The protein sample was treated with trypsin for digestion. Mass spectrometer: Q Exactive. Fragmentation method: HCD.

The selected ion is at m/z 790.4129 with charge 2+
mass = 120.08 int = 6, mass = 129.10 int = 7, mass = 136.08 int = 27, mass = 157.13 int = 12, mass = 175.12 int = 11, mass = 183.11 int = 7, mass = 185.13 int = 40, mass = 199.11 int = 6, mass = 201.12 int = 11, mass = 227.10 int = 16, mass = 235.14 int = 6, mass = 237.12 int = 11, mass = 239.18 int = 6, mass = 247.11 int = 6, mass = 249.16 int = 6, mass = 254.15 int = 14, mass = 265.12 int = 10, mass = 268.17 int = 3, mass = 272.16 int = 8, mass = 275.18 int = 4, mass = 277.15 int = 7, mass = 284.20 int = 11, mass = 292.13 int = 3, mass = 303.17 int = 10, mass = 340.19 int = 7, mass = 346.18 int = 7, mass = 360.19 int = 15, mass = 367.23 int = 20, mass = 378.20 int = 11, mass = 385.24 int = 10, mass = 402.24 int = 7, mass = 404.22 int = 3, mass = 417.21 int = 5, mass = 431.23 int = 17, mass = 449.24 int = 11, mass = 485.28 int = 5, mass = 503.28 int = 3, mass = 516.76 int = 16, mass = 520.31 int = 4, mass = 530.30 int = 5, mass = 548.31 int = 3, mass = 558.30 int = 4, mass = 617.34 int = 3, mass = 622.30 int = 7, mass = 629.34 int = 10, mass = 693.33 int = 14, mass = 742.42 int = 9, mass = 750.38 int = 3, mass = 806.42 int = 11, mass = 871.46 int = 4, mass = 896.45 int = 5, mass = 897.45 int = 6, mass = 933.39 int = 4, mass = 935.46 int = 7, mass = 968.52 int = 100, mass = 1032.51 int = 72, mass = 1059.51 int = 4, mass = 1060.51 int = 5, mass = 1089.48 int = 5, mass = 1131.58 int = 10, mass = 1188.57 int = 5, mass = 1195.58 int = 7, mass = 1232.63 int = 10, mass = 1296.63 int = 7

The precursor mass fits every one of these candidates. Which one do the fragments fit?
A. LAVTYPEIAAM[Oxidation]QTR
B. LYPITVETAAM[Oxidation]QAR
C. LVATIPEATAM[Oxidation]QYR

The peptide is LAVTYPEIAAM[Oxidation]QTR (A). Ion matches (b and y): 14 for A, 2 for B and 5 for C.

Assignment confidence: near certain
Peak assignments: 175.12 y(1), 404.22 y(3), 622.30 y(5), 693.33 y(6), 806.42 y(7), 935.46 y(8), 1032.51 y(9), 516.76 y(9)++, 1195.58 y(10), 1296.63 y(11), 185.13 b(2), 284.20 b(3), 385.24 b(4), 548.31 b(5), 558.30 y(5)-CH4SO, 629.34 y(6)-CH4SO, 742.42 y(7)-CH4SO, 871.46 y(8)-CH4SO, 968.52 y(9)-CH4SO, 1131.58 y(10)-CH4SO, 1232.63 y(11)-CH4SO, 367.23 b(4)-H2O, 530.30 b(5)-H2O, 157.13 a(2), 520.31 a(5), 254.15 internal-AVT-H2O, 272.16 internal-AVT, 340.19 internal-PEI, 136.08 imm Y